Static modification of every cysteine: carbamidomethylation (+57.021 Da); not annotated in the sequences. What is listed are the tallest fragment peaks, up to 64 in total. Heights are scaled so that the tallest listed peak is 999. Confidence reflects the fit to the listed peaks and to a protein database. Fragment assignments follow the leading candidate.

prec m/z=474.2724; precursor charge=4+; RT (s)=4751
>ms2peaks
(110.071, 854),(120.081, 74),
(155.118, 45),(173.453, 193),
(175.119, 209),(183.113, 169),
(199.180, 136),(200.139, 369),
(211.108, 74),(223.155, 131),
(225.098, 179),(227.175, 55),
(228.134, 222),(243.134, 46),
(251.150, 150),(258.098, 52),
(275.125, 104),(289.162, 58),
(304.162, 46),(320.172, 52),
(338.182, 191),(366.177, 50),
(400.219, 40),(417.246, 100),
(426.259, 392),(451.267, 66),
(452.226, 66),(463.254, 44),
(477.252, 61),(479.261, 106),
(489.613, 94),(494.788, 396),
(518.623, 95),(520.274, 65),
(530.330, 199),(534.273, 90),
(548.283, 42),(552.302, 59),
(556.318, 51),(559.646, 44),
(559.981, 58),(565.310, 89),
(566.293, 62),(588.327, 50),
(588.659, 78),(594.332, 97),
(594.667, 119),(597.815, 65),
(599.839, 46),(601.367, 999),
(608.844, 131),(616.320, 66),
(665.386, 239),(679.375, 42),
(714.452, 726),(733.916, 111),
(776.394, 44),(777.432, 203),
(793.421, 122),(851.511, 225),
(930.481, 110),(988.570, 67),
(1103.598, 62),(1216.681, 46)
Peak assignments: y1 = 175.119; y2 = 304.162; y3 = 417.246; y4 = 530.330; y5 = 601.367; y6 = 714.452; y7 = 851.511; y7 2+ = 426.259; y8 = 988.570; y8 2+ = 494.788; y9 = 1103.598; y9 2+ = 552.302; y10 = 1216.681; y10 2+ = 608.844; y11 2+ = 665.386; y12 2+ = 733.916; y12 3+ = 489.613; y13 2+ = 777.432; y13 3+ = 518.623; y14 3+ = 556.318; y15 3+ = 594.332; b2 = 228.134; b5 = 565.310; y3-NH3 = 400.219; y10-H2O 2+ = 599.839; b2-NH3 = 211.108; b5-NH3 = 548.283; a2 = 200.139; internal LI-CO = 199.180; internal HL-CO = 223.155; internal SH = 225.098; internal LI = 227.175; internal LE = 243.134; internal HL = 251.150; internal HH = 275.125; internal LSH-H2O = 320.172; internal LSH = 338.182; internal IDH = 366.177; internal LSHL = 451.267; internal NLSH = 452.226; internal HLID = 479.261; immonium H = 110.071; y15 3+ M+1 = 594.667
Interpretation: INLSHLIDHHIALLER
Confidence: near certain
Mods: none | Monoisotopic mass: 1893.0585 Da | Precursor error: +1.1 ppm | Intensity explained: 83% | Cleavages seen: 15 of 15 | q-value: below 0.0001 | Protein match: Nucleotidyl-binding protein (SMUL_1968, A0AA86DYG0) | Species: Sulfurospirillum multivorans | Measured neutral mass: 1893.060 Da

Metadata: The study covers Sulfurospirillum multivorans and Sulfurospirillum cavolei NBRC 109482. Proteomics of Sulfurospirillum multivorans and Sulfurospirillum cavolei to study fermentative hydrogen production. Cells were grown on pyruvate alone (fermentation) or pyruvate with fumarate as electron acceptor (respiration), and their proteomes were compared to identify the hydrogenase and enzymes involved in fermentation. Proteolysis was carried out with trypsin. The instrument in this experiment was Orbitrap Fusion; ions were fragmented by HCD.